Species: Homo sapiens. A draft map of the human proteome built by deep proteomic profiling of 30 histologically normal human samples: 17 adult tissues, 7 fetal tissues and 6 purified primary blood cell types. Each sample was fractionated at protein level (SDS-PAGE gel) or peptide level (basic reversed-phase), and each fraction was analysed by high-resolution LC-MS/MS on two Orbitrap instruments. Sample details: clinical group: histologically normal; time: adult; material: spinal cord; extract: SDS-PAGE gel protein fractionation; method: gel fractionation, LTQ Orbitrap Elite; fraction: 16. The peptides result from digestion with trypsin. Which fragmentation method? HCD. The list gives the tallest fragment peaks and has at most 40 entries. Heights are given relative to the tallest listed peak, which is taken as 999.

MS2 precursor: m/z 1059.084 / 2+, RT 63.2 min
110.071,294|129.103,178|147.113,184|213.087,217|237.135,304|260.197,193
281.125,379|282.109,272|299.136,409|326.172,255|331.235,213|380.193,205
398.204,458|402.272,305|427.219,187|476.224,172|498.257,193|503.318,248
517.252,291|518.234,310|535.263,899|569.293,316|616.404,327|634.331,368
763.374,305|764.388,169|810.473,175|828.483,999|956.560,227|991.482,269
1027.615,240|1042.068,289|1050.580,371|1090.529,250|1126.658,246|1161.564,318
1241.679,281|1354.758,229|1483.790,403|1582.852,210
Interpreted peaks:
imm. H: 110.07
y1-H2O: 129.10
y1: 147.11
int PD: 213.09
int VH: 237.14
y2: 260.20
b2-H2O: 281.13
b2-NH3: 282.11
b2: 299.14
int PDL: 326.17
y3: 331.24
b3-H2O: 380.19
b3: 398.20
y4: 402.27
int PDLT: 427.22
int PDLTA: 498.26
y5: 503.32
b4-H2O: 517.25
b4-NH3: 518.23
b4: 535.26
int PDLTAA: 569.29
y6: 616.40
b5: 634.33
b6: 763.37
y8-H2O: 810.47
y8: 828.48
b8: 991.48
y10: 1027.62
p-NH3^2: 1050.58
Proposed sequence: (+42.01)-QQVHVELDVAKPDLTAALK
Confidence: 0.99
Modified residues: acetylation on the N-terminus | Chemical formula: C94H157N25O30 | Share of listed intensity explained: 77% | Protein: Glial fibrillary acidic protein (GFAP, P14136) | Location: 218-236 | Species: Homo sapiens | Neutral mass: 2116.153 Da